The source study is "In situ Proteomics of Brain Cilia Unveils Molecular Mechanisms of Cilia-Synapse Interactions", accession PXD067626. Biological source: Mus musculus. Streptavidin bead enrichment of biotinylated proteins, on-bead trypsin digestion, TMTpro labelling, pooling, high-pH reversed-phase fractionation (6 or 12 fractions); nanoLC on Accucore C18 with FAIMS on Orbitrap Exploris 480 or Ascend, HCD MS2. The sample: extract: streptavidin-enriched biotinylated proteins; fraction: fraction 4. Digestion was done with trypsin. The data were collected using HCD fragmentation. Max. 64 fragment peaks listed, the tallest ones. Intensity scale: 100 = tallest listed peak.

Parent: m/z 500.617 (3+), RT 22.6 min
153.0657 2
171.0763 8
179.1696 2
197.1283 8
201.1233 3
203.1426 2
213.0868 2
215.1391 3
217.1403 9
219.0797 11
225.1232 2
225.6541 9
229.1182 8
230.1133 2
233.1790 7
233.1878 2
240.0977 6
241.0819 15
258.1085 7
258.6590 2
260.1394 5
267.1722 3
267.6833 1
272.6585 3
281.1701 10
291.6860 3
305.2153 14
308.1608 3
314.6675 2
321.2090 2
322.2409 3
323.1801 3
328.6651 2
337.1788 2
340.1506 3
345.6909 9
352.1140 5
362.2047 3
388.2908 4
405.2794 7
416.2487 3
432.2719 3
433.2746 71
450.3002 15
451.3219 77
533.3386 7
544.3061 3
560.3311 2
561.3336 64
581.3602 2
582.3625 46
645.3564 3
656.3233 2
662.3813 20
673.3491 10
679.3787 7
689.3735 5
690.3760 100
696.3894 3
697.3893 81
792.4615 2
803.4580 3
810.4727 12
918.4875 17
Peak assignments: y1 (451.3219); y2 (582.3625); y2^2+ (291.6860); y3 (697.3893); y4 (810.4727); b1 (433.2746); b2 (561.3336); b3 (690.3760); b4 (803.4580); b5 (918.4875); y3-18 (679.3787); y4-18 (792.4615); b2-17 (544.3061); b3-17 (673.3491); a1 (405.2794); a2 (533.3386); a3 (662.3813); int ID-28 (201.1233); int ID (229.1182); int QE-28 (230.1133); int QE-18 (240.0977); int QE (258.1085); cleaved tag (305.2153)
Best hit: [+304.2071]-QQEIDMK[+304.2071] 99%
Modifications: a TMTpro tag on the N-terminus and a TMTpro tag on K7
Chemical formula: C52[13C]14H112N12[15N]4O20S
Backbone bonds with an ion: 6 of 6
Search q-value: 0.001
Source protein: Unconventional myosin-VI (Myo6, Q64331)
Organism: Mus musculus